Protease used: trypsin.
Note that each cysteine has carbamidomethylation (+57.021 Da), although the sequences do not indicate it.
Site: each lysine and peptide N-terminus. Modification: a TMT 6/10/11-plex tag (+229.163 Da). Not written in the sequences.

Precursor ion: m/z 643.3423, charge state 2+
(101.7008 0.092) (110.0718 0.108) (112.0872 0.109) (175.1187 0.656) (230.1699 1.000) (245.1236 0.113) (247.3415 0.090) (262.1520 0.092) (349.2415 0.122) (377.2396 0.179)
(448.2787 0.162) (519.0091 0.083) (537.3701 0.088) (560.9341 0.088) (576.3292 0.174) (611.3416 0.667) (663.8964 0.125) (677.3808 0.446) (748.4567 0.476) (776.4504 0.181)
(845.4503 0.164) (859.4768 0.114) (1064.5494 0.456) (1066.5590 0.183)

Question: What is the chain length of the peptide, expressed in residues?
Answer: Length: 9 residues.

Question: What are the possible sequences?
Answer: FAQTVM[+15.9949]TSR
Confidence: confident

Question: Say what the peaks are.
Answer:
m/z 175.1187: y1 +R
m/z 262.1520: y2 +S
m/z 377.2396: b1 +F
m/z 448.2787: b2 +A
m/z 576.3292: b3 +Q
m/z 677.3808: b4 +T
m/z 776.4504: b5 +V
m/z 245.1236: y2-NH3
m/z 845.4503: y8-CH4SO
m/z 349.2415: a1
m/z 748.4567: a5
m/z 611.3416: precursor-CH4SO(2+)
m/z 112.0872: immonium R-NH3
m/z 230.1699: tag ion

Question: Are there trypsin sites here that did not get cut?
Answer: No, none.